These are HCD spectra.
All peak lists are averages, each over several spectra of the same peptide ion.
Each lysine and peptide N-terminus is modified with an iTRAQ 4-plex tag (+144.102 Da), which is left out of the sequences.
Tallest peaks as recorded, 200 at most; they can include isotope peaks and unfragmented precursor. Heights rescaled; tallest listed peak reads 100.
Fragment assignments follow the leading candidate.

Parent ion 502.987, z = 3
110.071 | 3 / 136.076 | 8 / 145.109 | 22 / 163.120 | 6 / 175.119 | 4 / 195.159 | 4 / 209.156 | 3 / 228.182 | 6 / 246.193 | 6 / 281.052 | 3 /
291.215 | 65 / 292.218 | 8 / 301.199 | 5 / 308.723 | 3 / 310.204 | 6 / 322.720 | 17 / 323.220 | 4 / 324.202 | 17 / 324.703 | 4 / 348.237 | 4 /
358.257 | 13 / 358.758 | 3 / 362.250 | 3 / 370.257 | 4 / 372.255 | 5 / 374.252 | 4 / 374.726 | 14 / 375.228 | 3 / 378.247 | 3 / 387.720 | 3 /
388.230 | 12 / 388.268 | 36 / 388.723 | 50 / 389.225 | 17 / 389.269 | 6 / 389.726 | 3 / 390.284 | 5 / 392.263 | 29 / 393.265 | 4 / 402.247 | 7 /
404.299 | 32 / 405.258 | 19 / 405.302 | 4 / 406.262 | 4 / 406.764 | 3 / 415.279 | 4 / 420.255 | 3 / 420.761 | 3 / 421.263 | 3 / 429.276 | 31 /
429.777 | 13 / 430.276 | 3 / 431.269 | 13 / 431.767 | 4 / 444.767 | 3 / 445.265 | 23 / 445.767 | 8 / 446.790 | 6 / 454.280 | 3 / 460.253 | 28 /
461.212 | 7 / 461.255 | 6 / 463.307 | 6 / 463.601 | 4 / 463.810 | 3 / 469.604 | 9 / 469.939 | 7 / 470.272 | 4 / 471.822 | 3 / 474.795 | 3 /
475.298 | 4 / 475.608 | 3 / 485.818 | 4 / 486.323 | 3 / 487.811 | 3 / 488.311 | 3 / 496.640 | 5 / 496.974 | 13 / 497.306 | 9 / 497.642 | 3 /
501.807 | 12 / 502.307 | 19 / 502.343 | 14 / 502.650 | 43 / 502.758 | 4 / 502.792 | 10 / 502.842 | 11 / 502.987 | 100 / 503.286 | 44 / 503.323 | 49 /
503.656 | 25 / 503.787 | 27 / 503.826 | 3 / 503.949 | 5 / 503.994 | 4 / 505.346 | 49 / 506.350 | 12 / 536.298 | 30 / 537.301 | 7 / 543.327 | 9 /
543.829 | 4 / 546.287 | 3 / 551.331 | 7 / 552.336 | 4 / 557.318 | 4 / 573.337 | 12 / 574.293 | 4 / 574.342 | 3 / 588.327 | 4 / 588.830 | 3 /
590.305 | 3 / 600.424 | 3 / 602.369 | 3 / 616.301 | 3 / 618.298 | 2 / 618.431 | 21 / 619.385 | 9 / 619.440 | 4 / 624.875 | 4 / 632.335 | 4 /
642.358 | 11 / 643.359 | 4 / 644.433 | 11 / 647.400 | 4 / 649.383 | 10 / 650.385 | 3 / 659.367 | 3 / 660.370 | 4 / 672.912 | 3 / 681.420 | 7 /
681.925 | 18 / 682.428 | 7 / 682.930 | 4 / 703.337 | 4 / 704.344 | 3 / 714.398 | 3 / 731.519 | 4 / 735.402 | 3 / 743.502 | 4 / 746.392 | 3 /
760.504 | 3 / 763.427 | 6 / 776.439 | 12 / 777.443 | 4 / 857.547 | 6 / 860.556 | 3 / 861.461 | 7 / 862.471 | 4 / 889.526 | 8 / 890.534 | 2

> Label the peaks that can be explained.
mz,ion
291.22,y1 +K
404.30,y2 +L
505.35,y3 +T
618.43,y4 +I
731.52,y5 +I
860.56,y6 +E
421.26,y8+++ +KE
647.40,b3 +TKE
324.20,b3++
776.44,b4 +E
388.72,b4++
889.53,b5 +I
445.27,b5++
600.42,y4-H2O
543.33,b7-H2O++
502.99,parent+++
145.11,whole tag
292.22,y1 isotope
324.70,b3++ isotope
389.23,b4++ isotope
389.73,b4++ 2nd isotope
405.30,y2 isotope
445.77,b5++ isotope
503.32,parent+++ isotope
503.66,parent+++ 2nd isotope
506.35,y3 isotope
543.83,b7-H2O++ isotope
619.44,y4 isotope
777.44,b4 isotope
890.53,b5 isotope

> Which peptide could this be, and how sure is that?
TKEEIITLK, almost certain